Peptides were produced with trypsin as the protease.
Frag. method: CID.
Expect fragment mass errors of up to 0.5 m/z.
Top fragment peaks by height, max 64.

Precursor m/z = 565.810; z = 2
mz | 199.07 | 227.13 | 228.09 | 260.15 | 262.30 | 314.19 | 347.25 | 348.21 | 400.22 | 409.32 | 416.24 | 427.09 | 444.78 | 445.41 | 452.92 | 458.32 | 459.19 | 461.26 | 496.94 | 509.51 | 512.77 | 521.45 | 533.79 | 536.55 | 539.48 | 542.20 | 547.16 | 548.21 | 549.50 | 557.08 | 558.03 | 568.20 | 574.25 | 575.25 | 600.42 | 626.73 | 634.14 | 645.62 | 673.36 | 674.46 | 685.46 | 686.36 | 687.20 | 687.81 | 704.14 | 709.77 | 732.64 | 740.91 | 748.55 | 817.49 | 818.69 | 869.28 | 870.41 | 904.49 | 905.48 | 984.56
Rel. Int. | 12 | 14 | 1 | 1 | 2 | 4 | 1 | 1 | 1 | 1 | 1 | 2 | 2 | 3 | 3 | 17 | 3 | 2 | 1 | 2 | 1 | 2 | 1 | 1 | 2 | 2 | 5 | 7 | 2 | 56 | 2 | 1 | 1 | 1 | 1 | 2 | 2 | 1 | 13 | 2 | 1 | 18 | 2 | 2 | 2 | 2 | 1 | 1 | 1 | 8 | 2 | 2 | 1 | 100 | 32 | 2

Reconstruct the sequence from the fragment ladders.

Charge 2+ and m/z 565.810 put the neutral mass of the precursor at 1129.605 Da.

With water plus a proton (19.018) as the starting point, the y ladder from the C-terminus reads:
y2 262.30: +243.28 = tentatively D + K/Q, or E + N, or G + W, or R + S, order unknown
y4 458.32: +196.02 = tentatively P + V, order unknown
y6 686.36: +228.04 = tentatively D + L/I, or E + V, or M + P, or N + N, order unknown
y7 817.49: +131.13 = M
y8 904.49: +87.00 = S
The last y ion falls 226.12 short of MH+, which corresponds to tentatively E + P, or L/I + L/I, order unknown

We read the b series from the N-terminus, starting from a proton (1.007):
b2 227.13: +226.12 = tentatively E + P, or L/I + L/I, order unknown
b3 314.19: +87.06 = S
b4 445.41: +131.22 = M
b6 673.36: +227.95 = tentatively D + L/I, or E + V, or M + P, or N + N, order unknown
b 984.56: +311.20 = an open gap
Delta mass, final b ion to full peptide (MH+ minus water): 128.04 = K/Q

b 984.56 plus y 262.30 differs from the neutral mass plus two protons by 115.24 = D

Together the steps give [gap 226.12]SM[gap 227.95][gap 196.02]D(K/Q), with each open stretch written as its mass.

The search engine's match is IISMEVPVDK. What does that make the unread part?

The gap of 226.12 is II, calculated 226.168.
The gap of 227.95 is EV, calculated 228.111.
The gap of 196.02 is PV, calculated 196.121.
Peptide mass: 1129.605 Da (calculated).

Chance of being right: 99%
Peak labels: 262.30 -> y2; 458.32 -> y4; 686.36 -> y6; 817.49 -> y7; 904.49 -> y8; 452.92 -> y8++; 227.13 -> b2; 314.19 -> b3; 445.41 -> b4; 673.36 -> b6; 984.56 -> b9; 427.09 -> b4-H2O; 199.07 -> a2; 557.08 -> p-H2O++; 459.19 -> y4 13C; 674.46 -> b6 13C; 687.20 -> y6 13C; 818.69 -> y7 13C; 905.48 -> y8 13C